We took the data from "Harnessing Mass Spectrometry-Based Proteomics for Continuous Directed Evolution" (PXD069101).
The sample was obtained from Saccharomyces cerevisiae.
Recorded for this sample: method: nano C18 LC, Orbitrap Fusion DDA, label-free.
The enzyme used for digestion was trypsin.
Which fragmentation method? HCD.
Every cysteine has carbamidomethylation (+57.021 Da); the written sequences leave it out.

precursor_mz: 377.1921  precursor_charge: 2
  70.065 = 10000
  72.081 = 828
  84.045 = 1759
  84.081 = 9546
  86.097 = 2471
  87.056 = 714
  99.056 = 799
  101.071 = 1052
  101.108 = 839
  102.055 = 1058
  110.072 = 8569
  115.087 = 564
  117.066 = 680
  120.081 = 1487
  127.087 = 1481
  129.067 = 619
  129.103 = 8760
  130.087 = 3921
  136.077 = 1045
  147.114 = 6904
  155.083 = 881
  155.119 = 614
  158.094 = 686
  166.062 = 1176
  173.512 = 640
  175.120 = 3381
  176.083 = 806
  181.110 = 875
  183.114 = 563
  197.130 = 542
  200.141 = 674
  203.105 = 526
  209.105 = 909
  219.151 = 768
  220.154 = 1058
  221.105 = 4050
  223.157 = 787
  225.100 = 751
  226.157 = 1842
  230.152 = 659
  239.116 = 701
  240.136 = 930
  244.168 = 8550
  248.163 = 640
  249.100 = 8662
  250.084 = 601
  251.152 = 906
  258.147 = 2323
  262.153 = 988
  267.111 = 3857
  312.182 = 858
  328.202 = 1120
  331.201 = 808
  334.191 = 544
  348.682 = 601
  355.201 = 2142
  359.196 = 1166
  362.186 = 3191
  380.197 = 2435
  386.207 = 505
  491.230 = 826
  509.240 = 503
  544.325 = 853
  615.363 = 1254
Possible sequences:
* GPMHSPK - 98%
PTMs: none; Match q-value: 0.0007; Protein: Carboxypeptidase S (CPS1, P27614)
Peak labels:
70.065: Imm-P
84.081: Imm-K-17
129.103: y1-18
110.072: Imm-H
244.168: y2
147.114: y1
130.087: y1-17
226.157: y2-18
127.087: a2
155.083: b2
101.108: Imm-K
331.201: y3
348.682: y6^2